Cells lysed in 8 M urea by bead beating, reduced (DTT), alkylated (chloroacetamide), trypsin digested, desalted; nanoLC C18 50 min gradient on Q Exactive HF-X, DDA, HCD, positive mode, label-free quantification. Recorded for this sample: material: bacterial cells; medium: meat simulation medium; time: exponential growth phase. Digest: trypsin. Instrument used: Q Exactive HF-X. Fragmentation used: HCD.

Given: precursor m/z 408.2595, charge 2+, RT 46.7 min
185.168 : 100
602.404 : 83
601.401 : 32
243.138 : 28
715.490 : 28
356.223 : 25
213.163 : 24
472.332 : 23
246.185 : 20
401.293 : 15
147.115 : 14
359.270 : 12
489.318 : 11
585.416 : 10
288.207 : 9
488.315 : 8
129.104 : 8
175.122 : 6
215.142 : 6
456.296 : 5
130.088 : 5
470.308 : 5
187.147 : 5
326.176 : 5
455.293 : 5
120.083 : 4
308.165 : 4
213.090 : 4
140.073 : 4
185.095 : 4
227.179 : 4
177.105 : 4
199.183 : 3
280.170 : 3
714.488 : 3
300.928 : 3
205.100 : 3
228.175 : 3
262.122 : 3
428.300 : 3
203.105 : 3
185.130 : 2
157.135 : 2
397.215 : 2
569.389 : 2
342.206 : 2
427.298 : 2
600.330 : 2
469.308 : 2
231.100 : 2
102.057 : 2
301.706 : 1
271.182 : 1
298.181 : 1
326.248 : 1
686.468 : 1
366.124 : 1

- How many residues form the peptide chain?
  Residue count: 7.

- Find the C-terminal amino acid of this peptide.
  Residue: arginine (R).

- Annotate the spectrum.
  y1 +R at 175.122; y2 +L at 288.207; y3 +L at 401.293; y4 +A at 472.332; y5 +L at 585.416; y6 +T at 686.468; b2 +ET at 231.100; y2-NH3 at 271.182; b2-H2O at 213.090; b3-H2O at 326.176; b4-H2O at 397.215; a1 at 102.057; a2 at 203.105

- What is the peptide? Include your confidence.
  ETLALLR - 0.99
Looks chimeric with: VIIEIVK (2+), giving y1 at 147.115; b2 at 213.163; y2 at 246.185; b3 at 326.248; y3 at 359.270; b4 at 455.293; y4 at 488.315; y5 at 601.401; y6 at 714.488